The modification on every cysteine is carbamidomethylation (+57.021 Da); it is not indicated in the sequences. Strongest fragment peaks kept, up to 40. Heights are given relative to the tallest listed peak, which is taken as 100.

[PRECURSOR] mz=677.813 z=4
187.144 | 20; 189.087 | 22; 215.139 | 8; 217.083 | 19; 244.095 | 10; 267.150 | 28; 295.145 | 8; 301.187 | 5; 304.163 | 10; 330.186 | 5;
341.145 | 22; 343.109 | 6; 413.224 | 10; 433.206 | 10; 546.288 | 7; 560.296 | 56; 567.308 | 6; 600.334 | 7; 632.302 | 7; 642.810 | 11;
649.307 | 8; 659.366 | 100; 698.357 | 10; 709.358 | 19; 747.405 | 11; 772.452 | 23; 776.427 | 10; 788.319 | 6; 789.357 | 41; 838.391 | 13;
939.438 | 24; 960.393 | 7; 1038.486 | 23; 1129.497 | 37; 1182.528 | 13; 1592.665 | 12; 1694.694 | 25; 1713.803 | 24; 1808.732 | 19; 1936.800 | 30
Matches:
#1 SEQSDQHIEHTTDGENQIVFTHR - 90%
Modifications: none | Formula: C112H170N36O43 | Bonds covered: 7 of 22 | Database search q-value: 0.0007 | From protein: Tenascin isoform X1 (tncb, A0AC58JH92) | Stretches of unproven order: S1-E2, Q3-E15, T21-R23
Assigned peaks: {"y3": 413.224, "y4": 560.296, "y5": 659.366, "y5²⁺": 330.186, "y6": 772.452, "b2": 217.083, "b15": 1694.694, "b16": 1808.732, "b17": 1936.800, "b17-NH3²⁺": 960.393, "a2": 189.087, "internal DQ": 244.095}

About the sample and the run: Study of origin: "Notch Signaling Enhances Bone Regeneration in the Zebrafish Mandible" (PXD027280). The sample material stems from Danio rerio. Conditions of this sample: material: regenerating mandible tissue. Digestion was done with trypsin. The experiment used Q Exactive HF as its mass spectrometer. These are deconvoluted peaks, so an ion of higher charge, the precursor included, can appear at its 1+ m/z.